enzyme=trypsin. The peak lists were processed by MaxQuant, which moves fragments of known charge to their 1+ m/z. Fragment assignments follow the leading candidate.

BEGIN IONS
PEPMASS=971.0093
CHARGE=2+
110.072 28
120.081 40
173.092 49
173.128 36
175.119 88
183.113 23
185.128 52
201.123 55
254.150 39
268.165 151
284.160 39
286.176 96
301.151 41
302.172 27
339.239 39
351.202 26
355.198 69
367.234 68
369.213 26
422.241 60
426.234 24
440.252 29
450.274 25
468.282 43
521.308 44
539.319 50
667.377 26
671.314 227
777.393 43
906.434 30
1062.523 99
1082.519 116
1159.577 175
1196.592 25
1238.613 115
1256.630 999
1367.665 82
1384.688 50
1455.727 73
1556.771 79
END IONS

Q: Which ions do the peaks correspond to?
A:
| m/z | ion |
|---|---|
| 175.12 | y1 +R |
| 777.39 | y6 |
| 906.43 | y7 +E |
| 1062.52 | y9 +GV |
| 1159.58 | y10 +P |
| 1256.63 | y11 +P |
| 1384.69 | y12 +Q |
| 1455.73 | y13 +A |
| 1556.77 | y14 +T |
| 185.13 | b2 +LA |
| 286.18 | b3 +T |
| 1238.61 | y11-H2O |
| 1367.67 | y12-NH3 |
| 268.17 | b3-H2O |
| 367.23 | b4-H2O |
| 468.28 | b5-H2O |
| 539.32 | b6-H2O |
| 667.38 | b7-H2O |
| 173.09 | internal AT |
| 173.13 | internal TV-CO |
| 183.11 | internal TV-H2O |
| 201.12 | internal TV |
| 254.15 | internal PGV |
| 284.16 | internal TVT-H2O |
| 301.15 | internal TAQ |
| 302.17 | internal TVT |
| 351.20 | internal PPGV |

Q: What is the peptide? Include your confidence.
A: LATVTAQPPGVEC(cam)LTLDR
Confidence: high

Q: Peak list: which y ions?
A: y1, y6, y7, y9, y10, y11, y12, y13 and y14.